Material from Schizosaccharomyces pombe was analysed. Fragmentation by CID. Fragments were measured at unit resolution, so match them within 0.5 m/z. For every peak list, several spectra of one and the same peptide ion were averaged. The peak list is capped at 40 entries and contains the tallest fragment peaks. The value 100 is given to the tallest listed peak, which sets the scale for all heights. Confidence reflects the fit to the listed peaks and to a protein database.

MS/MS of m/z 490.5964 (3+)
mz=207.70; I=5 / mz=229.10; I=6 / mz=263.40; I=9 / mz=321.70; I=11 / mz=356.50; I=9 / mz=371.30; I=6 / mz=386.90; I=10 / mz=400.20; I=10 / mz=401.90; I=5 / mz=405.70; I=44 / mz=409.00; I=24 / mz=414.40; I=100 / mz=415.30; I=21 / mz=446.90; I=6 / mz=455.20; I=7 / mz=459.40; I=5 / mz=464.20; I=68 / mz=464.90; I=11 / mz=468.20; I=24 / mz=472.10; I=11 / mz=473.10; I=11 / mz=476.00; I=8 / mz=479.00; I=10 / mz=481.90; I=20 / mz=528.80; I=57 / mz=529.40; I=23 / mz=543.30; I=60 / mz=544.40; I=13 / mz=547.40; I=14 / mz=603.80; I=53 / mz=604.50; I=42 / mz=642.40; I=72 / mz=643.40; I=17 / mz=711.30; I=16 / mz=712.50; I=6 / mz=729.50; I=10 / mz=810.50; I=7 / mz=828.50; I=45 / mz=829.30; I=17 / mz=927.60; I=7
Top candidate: HDLYISVVEPAAR
P(correct): 99%
PTMs: none; Formula: C66H104N18O20; From protein: Putative phosphoserine aminotransferase (SPAC1F12.07, Q10349); Protein positions: 309-321; Stretches of unproven order: H1-S6, P10-R13
Fragment assignments: 207.70: y4 2+, 229.10: y2-NH3, 321.70: y6 2+ or b5 2+, 356.50: b6-H2O 2+, 371.30: y7 2+, 405.70: b7-H2O 2+ or y8-H2O 2+, 414.40: y4, 415.30: y4 isotope, 455.20: b8-H2O 2+, 464.20: b8 2+, 528.80: b9 2+, 543.30: y5, 544.40: y5 isotope, 603.80: b11-H2O 2+, 642.40: y6 or b5, 729.50: b6, 828.50: y8 or b7, 927.60: b8